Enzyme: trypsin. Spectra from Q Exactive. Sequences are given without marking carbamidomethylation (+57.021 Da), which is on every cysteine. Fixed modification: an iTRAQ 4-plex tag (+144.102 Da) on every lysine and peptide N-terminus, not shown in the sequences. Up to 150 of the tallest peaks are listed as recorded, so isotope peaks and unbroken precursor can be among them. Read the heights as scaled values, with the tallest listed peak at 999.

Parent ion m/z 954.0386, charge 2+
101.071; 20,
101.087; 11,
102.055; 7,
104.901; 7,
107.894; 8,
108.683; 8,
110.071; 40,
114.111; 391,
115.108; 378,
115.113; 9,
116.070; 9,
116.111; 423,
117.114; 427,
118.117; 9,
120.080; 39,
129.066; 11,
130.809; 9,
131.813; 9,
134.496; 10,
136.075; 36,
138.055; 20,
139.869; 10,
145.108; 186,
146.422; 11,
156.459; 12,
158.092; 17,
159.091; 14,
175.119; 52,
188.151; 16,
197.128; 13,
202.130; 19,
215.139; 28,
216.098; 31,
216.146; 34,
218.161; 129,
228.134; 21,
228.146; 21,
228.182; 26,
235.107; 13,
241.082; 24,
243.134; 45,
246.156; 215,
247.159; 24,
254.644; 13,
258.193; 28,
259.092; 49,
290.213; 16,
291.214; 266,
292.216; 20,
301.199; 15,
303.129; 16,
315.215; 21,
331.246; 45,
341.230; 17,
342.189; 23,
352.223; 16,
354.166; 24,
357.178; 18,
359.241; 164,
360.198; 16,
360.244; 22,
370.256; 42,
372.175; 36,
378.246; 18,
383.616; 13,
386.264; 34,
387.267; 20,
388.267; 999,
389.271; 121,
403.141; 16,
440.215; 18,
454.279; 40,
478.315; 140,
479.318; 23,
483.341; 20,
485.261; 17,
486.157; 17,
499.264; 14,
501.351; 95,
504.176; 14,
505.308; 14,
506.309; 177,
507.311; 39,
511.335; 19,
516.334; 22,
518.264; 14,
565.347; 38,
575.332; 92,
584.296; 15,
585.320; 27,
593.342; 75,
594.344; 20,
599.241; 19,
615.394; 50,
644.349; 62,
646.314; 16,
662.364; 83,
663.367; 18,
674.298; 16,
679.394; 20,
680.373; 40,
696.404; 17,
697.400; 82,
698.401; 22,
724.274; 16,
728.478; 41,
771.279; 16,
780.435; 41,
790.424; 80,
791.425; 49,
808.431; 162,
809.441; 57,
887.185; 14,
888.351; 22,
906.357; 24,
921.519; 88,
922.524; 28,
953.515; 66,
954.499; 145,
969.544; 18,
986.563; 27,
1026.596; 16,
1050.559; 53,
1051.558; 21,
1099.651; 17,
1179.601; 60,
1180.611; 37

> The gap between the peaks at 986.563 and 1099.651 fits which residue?
Gap of 113.088 observed, consistent with residue mass 113.084 for leucine or isoleucine (L/I).

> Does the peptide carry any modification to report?
None.

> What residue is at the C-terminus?
K (lysine).

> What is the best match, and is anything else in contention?
* TLFSSQIEELNLPK (confidence 99%)

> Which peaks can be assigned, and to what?
101.071 -> immonium Q | 102.055 -> immonium E | 114.111 -> reporter | 115.108 -> reporter | 115.113 -> reporter | 116.111 -> reporter | 117.114 -> reporter | 118.117 -> reporter+i | 120.080 -> immonium F | 145.108 -> whole tag | 215.139 -> int IE-CO | 216.098 -> int SQ | 218.161 -> a1 | 228.134 -> int LN | 235.107 -> int FS | 241.082 -> int EE-H2O | 243.134 -> int IE | 246.156 -> b1 | 247.159 -> b1+i | 259.092 -> int EE | 291.214 -> y1 | 292.216 -> y1+i | 303.129 -> int SSQ | 331.246 -> a2 | 341.230 -> b2-H2O | 354.166 -> int IEE-H2O | 357.178 -> int ELN | 359.241 -> b2 | 360.244 -> b2+i | 370.256 -> y2-H2O | 372.175 -> int IEE | 388.267 -> y2 | 389.271 -> y2+i | 478.315 -> a3 | 479.318 -> a3+i | 483.341 -> y3-H2O | 485.261 -> int IEEL | 501.351 -> y3 | 506.309 -> b3 | 507.311 -> b3+i | 565.347 -> a4 | 575.332 -> b4-H2O | 593.342 -> b4 | 594.344 -> b4+i | 615.394 -> y4 | 662.364 -> b5-H2O | 663.367 -> b5-H2O+i | 680.373 -> b5 | 728.478 -> y5 | 780.435 -> a6 | 790.424 -> b6-H2O | 791.425 -> b6-H2O+i | 808.431 -> b6 | 809.441 -> b6+i | 921.519 -> b7 | 922.524 -> b7+i | 969.544 -> y7-NH3 | 986.563 -> y7 | 1050.559 -> b8 | 1051.558 -> b8+i | 1099.651 -> y8 | 1179.601 -> b9 | 1180.611 -> b9+i